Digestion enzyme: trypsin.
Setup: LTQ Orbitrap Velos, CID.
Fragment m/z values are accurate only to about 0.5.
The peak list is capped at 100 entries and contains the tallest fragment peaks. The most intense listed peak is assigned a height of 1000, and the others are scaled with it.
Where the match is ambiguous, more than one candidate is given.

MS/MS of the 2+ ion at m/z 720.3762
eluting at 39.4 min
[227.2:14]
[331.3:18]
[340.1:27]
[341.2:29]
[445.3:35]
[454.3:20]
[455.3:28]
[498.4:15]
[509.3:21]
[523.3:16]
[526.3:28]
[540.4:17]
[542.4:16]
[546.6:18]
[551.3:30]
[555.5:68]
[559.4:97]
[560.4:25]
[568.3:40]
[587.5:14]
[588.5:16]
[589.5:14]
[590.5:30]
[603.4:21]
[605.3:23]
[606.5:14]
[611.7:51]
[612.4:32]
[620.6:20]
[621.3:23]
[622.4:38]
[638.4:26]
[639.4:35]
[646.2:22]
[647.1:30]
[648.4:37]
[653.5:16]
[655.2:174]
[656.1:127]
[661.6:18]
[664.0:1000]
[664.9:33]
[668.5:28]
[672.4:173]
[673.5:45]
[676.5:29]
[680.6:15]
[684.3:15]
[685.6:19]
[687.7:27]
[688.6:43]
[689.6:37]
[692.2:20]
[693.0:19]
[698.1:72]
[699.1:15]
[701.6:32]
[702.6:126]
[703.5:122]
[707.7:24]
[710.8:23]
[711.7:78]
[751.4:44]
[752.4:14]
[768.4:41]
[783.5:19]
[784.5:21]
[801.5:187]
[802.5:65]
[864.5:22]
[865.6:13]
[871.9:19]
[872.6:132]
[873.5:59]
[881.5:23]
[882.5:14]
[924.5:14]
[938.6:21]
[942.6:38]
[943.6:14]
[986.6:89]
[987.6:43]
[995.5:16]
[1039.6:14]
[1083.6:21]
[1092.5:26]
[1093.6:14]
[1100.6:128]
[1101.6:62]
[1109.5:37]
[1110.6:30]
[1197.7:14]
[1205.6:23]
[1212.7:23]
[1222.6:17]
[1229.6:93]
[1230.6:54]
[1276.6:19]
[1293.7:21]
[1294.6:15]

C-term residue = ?
Lysine [K].

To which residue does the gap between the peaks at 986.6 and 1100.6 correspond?
The interval measures 114.0 and matches asparagine (N), residue mass 114.0.

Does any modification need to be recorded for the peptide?
No reportable modification.

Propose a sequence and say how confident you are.
LPENNAELNNLAK (very strong, 99%)

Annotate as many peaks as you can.
664.0 (y12^2) | 801.5 (y7) | 672.4 (y6) | 872.6 (y8) | 1100.6 (y10) | 559.4 (y5) | 1229.6 (y11) | 986.6 (y9) | 802.5 (y7 M+1) | 1101.6 (y10 M+1) | 873.5 (y8 M+1) | 1230.6 (y11 M+1) | 673.5 (y6 M+1) | 751.4 (b7-NH3) | 987.6 (y9 M+1) | 768.4 (b7) | 568.3 (b5) | 622.4 (b6-NH3) | 1109.5 (b10) | 639.4 (b6) | 445.3 (y4) | 1110.6 (b10 M+1) | 551.3 (b5-NH3) | 340.1 (b3) | 1092.5 (b10-NH3) | 560.4 (y5 M+1) | 621.3 (b6-H2O) | 881.5 (b8) | 1212.7 (y11-NH3) | 1205.6 (b11-NH3) | 864.5 (b8-NH3) | 1083.6 (y10-NH3) | 1293.7 (b12) | 784.5 (y7-NH3) | 331.3 (y3) | 995.5 (b9) | 1294.6 (b12 M+1) | 1093.6 (b10-NH3 M+1) | 882.5 (b8 M+1) | 752.4 (b7-NH3 M+1) | 865.6 (b8-NH3 M+1)